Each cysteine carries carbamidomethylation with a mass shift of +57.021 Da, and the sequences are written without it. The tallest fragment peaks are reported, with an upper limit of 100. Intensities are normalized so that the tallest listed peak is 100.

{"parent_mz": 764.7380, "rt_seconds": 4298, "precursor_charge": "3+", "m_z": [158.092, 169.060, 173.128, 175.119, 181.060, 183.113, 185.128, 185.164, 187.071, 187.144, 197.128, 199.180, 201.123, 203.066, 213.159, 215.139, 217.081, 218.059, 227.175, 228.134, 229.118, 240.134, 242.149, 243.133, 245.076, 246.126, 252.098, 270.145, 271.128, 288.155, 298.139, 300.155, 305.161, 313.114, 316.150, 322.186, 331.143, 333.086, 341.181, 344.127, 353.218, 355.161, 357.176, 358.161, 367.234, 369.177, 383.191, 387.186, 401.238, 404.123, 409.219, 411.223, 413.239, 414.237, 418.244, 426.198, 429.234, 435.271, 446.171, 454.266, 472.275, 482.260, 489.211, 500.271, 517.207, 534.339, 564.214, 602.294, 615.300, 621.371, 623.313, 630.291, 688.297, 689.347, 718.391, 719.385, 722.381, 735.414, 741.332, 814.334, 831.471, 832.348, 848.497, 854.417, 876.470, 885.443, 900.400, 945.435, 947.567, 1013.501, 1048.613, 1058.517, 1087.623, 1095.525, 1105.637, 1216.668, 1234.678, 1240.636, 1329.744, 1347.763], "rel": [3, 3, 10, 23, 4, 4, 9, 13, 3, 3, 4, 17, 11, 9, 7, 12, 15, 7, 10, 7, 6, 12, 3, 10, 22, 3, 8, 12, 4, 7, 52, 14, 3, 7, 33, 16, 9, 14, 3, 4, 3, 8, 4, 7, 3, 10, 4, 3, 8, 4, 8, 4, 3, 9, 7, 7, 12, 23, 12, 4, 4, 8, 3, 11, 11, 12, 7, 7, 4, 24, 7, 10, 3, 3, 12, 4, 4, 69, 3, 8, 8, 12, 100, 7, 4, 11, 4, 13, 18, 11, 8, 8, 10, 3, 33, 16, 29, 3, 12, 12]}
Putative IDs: {"N(deam)SIIADGCIIEGTVINSVLFR": "99%"}
Mods: deamidation on N1 | Calculated mass: 2291.1831 Da | Mass error: +3.9 ppm | Explained intensity: 75% | Cleavages seen: 18 of 20 | Protein match: Glucose-1-phosphate adenylyltransferase, GlgD subunit (Cthe_3167, A3DK83) | Protein positions: 293-313 | Organism: Acetivibrio thermocellus
Fragment assignments: y1-NH3 158.092, internal SI-CO 173.128, y1 175.119, internal SI-H2O 183.113, internal IA 185.128, internal VI-CO 185.164, internal AD 187.071, internal II-CO 199.180, internal SI 201.123, b2 203.066, internal VI 213.159, internal IE-CO 215.139, internal GC 218.059, internal II 227.175, internal IN 228.134, internal IE 243.133, a3 288.155, b3-H2O 298.139, internal IAD 300.155, y2-NH3 305.161, b3 316.150, y2 322.186, internal GCI 331.143, internal DGC 333.086, internal IADG 357.176, internal EGTV 387.186, a4 401.238, internal ADGC 404.123, b4-H2O 411.223, internal IIAD 413.239, internal VINS 414.237, y3-NH3 418.244, b4 429.234, y3 435.271, internal DGCI 446.171, a5 472.275, b5-H2O 482.260, b5 500.271, y4 534.339, b6 615.300, y5 621.371, y6-NH3 718.391, y6 735.414, b8-H2O 814.334, y7-NH3 831.471, b8 832.348, y7 848.497, b9 945.435, y8 947.567, y9 1048.613, b10 1058.517, y10-H2O 1087.623, y10 1105.637, y11-H2O 1216.668, y11 1234.678, y12-H2O 1329.744, y12 1347.763

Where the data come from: Cells separated from substrate by centrifugation, bead-beating lysis, SDS-PAGE with each lane cut into 16 slices, in-gel trypsin digestion, C18 desalting; nanoLC-MS/MS on Q Exactive, 90 min gradient, data-dependent top-10, label-free quantification. Sample details: organism: SEM1b microbial consortium (Ruminiclostridium thermocellum, Coprothermobacter proteolyticus, Methanothermobacter thermautotrophicus and others); material: cells from culture; medium: spruce cellulose medium; time: 18 h. The protease here was trypsin. Data were collected with HCD fragmentation on Q Exactive.